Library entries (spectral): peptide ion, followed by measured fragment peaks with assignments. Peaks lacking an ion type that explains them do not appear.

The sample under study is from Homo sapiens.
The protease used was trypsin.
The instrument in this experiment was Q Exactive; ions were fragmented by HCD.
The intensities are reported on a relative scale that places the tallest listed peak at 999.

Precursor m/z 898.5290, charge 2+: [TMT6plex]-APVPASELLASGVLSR
230.170 <999> = intact tag
301.208 <818> = b1
1495.850 <515> = y15
273.213 <512> = a1
1299.728 <508> = y13
497.329 <344> = b3
469.334 <250> = a3
398.260 <184> = b2
175.119 <164> = y1
915.563 <121> = y9
169.134 <120> = int. PV-CO
881.493 <110> = b7
689.394 <100> = y7
1131.639 <92> = y11
385.172 <84> = int. PASE
802.478 <82> = y8
618.358 <75> = y6
994.578 <69> = b8
1202.677 <61> = y12
169.097 <60> = int. PA
498.255 <59> = int. PASEL
531.325 <53> = y5
197.128 <50> = int. PV
665.420 <47> = b5
611.341 <45> = int. PASELL
1398.801 <45> = y14
141.102 <42> = int. PA-CO
1282.716 <41> = y13-H2O iso1
1044.607 <40> = y10
1478.835 <38> = y15-NH3
1107.669 <37> = b9
650.368 <36> = y13^2
1281.717 <34> = y13-H2O
Probability: 99%

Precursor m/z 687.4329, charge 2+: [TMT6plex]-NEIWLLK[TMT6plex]
230.170 <999> = intact tag
473.257 <585> = b2
376.276 <546> = y1
586.341 <402> = b3
489.360 <396> = y2
772.419 <323> = b4
788.524 <287> = y4
885.504 <231> = b5
602.444 <213> = y3
445.261 <193> = a2
344.214 <183> = b1
558.345 <92> = a3
901.613 <91> = y5
998.588 <86> = b6
159.092 <74> = imm(W)
316.218 <68> = a1
744.423 <65> = a4
678.918 <57> = p-NH3^2
857.507 <40> = a5
300.170 <34> = int. IW
Probability: 99%